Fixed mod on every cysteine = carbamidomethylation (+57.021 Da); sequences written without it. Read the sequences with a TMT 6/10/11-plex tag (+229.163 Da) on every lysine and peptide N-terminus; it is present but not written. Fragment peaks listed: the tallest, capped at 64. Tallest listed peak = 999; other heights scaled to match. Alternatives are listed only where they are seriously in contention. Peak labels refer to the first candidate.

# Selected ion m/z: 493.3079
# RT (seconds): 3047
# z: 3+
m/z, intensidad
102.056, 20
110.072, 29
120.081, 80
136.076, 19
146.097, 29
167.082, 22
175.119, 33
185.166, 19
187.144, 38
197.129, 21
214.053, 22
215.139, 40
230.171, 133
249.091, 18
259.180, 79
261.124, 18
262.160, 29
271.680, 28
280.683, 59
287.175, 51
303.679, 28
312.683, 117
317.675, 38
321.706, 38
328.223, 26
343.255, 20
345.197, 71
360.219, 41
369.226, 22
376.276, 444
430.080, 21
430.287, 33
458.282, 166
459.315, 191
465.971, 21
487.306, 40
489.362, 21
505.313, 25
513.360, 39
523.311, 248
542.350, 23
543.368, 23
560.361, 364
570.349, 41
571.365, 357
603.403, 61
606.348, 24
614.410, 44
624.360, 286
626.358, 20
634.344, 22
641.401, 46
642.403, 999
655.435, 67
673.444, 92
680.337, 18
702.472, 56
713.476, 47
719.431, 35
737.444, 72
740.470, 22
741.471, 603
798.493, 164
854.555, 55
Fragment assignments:
mz,ion
187.144,internal-LT-CO
197.129,internal-LT-H2O
215.139,internal-LT
230.171,tag ion
249.091,internal-TM[Oxidation]
262.160,y(2)^2
280.683,y(3)-CH4SO^2
303.679,y(3)-H2O^2
312.683,y(3)^2
345.197,b(1)
360.219,y(4)-H2O^2
369.226,y(4)^2
376.276,y(1)
430.287,a(2)
458.282,b(2)
459.315,y(2)-CH4SO
487.306,p-H2O^3
523.311,y(2)
543.368,a(3)
560.361,y(3)-CH4SO
571.365,b(3)
606.348,y(3)-H2O
614.410,a(4)
624.360,y(3)
642.403,b(4)
673.444,y(4)-CH4SO
713.476,a(5)
719.431,y(4)-H2O
737.444,y(4)
741.471,b(5)
854.555,b(6)
Ranking:
  DILAVLTM[Oxidation]K (very high, 99%)
PTMs: oxidation on M8; Formula: C61[13C]8H122N12[15N]2O18S; Theoretical neutral mass: 1476.8991 Da; Precursor error: +1.9 ppm; Explained intensity: 79%; Bonds covered: 8 of 8; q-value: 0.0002; Protein match: Heat shock 70 kDa protein 14 (Hspa14, Q6AYB4); Location: 475-483; Residues whose order the peaks leave open: none

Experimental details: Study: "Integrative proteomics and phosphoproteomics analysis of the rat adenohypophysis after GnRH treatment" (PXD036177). The biological material was derived from Rattus norvegicus. Recorded for this sample: material: adenohypophysis; multiplexed conditions: negative control and GnRH (gonadorelin) treated. The digestion used trypsin. Acquisition: HCD on Q Exactive HF.